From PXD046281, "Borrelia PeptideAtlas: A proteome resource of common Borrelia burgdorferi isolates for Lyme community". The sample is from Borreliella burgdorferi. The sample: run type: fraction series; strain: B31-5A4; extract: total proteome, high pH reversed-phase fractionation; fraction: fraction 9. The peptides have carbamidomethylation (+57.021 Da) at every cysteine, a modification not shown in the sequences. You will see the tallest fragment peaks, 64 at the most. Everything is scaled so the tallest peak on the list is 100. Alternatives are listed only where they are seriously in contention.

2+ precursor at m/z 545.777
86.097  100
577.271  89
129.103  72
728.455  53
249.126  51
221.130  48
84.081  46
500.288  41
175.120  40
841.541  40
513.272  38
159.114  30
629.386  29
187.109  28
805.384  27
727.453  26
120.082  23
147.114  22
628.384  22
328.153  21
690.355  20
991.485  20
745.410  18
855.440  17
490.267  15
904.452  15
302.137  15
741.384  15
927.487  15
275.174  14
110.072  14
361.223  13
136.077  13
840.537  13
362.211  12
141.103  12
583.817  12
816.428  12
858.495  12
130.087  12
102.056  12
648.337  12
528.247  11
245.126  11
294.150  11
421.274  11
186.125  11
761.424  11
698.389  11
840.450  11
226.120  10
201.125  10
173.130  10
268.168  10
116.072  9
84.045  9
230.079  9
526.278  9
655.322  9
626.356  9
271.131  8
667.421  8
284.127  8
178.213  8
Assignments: E-H2O immonium (84.05) | K-NH3 immonium (84.08) | L/I immonium (86.10) | E immonium (102.06) | y1-H2O (129.10) | y1-NH3 (130.09) | y1 (147.11) | a2 (159.11) | b2 (187.11) | b3-H2O (268.17) | int PGE (284.13) | y2 (294.15) | int SVD (302.14) | y5-CH4SO (513.27) | y5 (577.27) | y6-CH4SO (626.36) | y6 (690.36) | y7-CH4SO (741.38) | y7 (805.38) | y8-CH4SO (840.45) | y8 (904.45) | y9-CH4SO (927.49) | y9 (991.49)
ID: VSVDLPGEM[+15.9949]K
Est. probability: 99%
Modifications: oxidation on M9; Molecular formula: C46H79N11O17S; Theoretical neutral mass: 1089.5376 Da; Intensity explained: 46%; Protein match: Outer surface protein A (ospA, Q09089); Order not shown by the fragments: P6-E8